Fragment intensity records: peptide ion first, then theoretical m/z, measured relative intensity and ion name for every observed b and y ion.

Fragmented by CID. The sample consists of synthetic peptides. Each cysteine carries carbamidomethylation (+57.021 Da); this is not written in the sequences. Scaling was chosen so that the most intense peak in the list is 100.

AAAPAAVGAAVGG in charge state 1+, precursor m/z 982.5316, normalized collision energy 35
453.25 Th / 1 b6+, 530.29 Th / 2 y7+, 552.31 Th / 6 b7+, 601.33 Th / 2 y8+, 609.34 Th / 6 b8+
680.37 Th / 14 b9+, 751.41 Th / 37 b10+, 769.42 Th / 13 y10+, 840.46 Th / 5 y11+, 850.48 Th / 100 b11+
907.50 Th / 37 b12+

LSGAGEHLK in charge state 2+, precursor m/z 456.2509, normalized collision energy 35
147.11 Th / 4 y1+, 201.12 Th / 30 b2+, 258.14 Th / 4 b3+, 260.20 Th / 7 y2+, 327.68 Th / 2 y6++
329.18 Th / 9 b4+, 356.19 Th / 59 y7++, 386.20 Th / 2 b5+, 397.26 Th / 8 y3+, 399.71 Th / 68 y8++
515.25 Th / 1 b6+, 526.30 Th / 4 y4+, 583.32 Th / 39 y5+, 652.30 Th / 8 b7+, 654.36 Th / 9 y6+
711.38 Th / 100 y7+, 765.39 Th / 12 b8+, 798.41 Th / 32 y8+

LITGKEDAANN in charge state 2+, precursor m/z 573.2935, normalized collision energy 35
227.18 Th / 28 b2+, 247.10 Th / 15 y2+, 318.14 Th / 8 y3+, 328.22 Th / 7 b3+, 379.21 Th / 17 b7++
385.24 Th / 3 b4+, 389.18 Th / 5 y4+, 460.21 Th / 45 y9++, 504.20 Th / 3 y5+, 507.27 Th / 33 b10++
513.34 Th / 8 b5+, 516.75 Th / 5 y10++, 633.25 Th / 2 y6+, 757.41 Th / 8 b7+, 761.34 Th / 3 y7+
818.36 Th / 17 y8+, 828.45 Th / 20 b8+, 899.48 Th / 30 b9+, 919.41 Th / 100 y9+, 1013.53 Th / 28 b10+

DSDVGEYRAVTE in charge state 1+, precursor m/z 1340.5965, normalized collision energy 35
738.38 Th / 25 y6+, 922.39 Th / 5 b8+, 924.44 Th / 3 y8+, 993.43 Th / 1 b9+, 1023.51 Th / 100 y9+
1092.50 Th / 2 b10+, 1138.54 Th / 5 y10+, 1193.54 Th / 5 b11+, 1225.57 Th / 84 y11+